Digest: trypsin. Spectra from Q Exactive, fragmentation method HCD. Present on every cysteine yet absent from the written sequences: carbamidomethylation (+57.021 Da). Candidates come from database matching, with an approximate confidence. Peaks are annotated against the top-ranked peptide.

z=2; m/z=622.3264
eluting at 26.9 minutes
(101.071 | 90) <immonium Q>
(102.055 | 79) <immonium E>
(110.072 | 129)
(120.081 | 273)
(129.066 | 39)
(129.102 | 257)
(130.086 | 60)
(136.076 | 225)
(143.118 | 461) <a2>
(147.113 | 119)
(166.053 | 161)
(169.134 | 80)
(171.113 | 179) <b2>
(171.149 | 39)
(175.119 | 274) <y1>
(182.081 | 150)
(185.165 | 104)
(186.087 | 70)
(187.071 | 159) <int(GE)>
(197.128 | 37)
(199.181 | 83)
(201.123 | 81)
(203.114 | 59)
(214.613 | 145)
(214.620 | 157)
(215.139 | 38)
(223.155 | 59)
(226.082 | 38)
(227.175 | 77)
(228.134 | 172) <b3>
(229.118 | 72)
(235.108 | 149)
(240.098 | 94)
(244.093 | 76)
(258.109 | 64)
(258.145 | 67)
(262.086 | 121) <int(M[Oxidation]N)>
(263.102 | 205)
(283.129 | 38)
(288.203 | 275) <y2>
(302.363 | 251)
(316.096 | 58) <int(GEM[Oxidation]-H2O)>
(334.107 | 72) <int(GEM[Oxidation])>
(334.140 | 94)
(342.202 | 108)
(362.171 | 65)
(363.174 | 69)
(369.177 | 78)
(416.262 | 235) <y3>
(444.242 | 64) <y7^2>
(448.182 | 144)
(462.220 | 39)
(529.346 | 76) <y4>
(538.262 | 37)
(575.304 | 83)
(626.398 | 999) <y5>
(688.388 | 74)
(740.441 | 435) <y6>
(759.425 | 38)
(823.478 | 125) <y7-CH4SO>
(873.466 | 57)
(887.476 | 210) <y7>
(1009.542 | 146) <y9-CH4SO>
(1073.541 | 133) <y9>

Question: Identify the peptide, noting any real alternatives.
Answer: GLGEM[Oxidation]NPIQLR, 99%